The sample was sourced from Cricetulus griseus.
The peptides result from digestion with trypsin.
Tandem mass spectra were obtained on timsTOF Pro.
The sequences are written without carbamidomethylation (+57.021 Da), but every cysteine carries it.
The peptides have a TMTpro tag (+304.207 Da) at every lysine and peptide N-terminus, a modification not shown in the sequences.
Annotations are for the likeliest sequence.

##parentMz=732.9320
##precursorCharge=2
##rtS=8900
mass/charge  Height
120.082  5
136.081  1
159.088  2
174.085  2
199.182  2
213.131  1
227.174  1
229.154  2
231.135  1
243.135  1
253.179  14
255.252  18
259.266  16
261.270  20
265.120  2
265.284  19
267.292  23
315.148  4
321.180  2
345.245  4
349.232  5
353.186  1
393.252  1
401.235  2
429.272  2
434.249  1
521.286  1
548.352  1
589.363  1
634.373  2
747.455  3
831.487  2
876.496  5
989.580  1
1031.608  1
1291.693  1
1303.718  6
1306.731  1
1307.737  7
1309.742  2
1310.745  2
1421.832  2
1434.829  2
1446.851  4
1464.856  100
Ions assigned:
| m/z | ion |
|---|---|
| 434.249 | b1 |
| 521.286 | b2 |
| 589.363 | y5 |
| 634.373 | b3 |
| 747.455 | b4 |
| 831.487 | y7 |
| 876.496 | b5 |
| 989.580 | b6 |
| 1031.608 | y9 |
| 1464.856 | precursor |
Possible sequences:
1. ESILELITSR - 90%
PTMs: only the fixed ones
Formula: C58[13C]7H114N14[15N]2O21
Theoretical neutral mass: 1463.8520 Da
Precursor error: -1.7 ppm
Explained intensity: 40%
Measured neutral mass: 1463.849 Da